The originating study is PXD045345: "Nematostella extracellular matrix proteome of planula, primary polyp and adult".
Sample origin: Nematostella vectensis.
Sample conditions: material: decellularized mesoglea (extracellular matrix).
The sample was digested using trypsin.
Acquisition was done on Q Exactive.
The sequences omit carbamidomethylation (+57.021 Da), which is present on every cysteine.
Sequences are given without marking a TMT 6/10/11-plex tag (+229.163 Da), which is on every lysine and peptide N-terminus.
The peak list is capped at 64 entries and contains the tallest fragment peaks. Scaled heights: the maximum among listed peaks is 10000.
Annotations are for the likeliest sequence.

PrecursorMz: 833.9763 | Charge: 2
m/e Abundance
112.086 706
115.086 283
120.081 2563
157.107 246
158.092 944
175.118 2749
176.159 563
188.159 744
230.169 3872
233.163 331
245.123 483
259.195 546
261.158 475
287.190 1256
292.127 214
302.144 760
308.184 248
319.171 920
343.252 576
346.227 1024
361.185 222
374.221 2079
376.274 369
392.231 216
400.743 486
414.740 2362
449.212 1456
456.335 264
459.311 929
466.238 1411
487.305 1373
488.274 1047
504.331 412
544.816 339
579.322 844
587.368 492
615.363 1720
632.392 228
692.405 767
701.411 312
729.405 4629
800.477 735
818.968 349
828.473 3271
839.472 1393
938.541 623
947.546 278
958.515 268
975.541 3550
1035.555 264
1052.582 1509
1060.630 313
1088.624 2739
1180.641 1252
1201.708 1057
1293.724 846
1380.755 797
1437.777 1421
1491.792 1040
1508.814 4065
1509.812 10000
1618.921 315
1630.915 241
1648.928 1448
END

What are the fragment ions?
- 729.405: b(5)
- 230.169: tag ion
- 975.541: b(7)
- 828.473: b(6)
- 175.118: y(1)
- 1088.624: b(8)
- 120.081: imm F
- 374.221: b(2)
- 615.363: b(4)
- 1052.582: y(9)
- 449.212: y(4)-NH3
- 466.238: y(4)
- 839.472: y(7)
- 487.305: b(3)
- 287.190: b(1)
- 1180.641: y(10)
- 1201.708: b(9)
- 346.227: a(2)
- 158.092: y(1)-NH3
- 459.311: a(3)
- 319.171: y(3)
- 1293.724: y(11)
- 579.322: y(5)
- 1380.755: y(12)
- 692.405: y(6)
- 302.144: y(3)-NH3
- 800.477: a(6)
- 112.086: imm R-NH3
- 938.541: y(8)
- 259.195: a(1)
- 587.368: a(4)
- 245.123: y(2)-NH3
- 261.158: int FL
- 233.163: int FL-CO
- 1060.630: a(8)
- 701.411: a(5)
- 947.546: a(7)
- 958.515: b(7)-NH3
- 1035.555: y(9)-NH3
- 157.107: y(1)-H2O
- 361.185: int NVF
- 292.127: int FGS

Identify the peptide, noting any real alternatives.
GSLQNVFLIFGSR
Estimated confidence: confident, 99%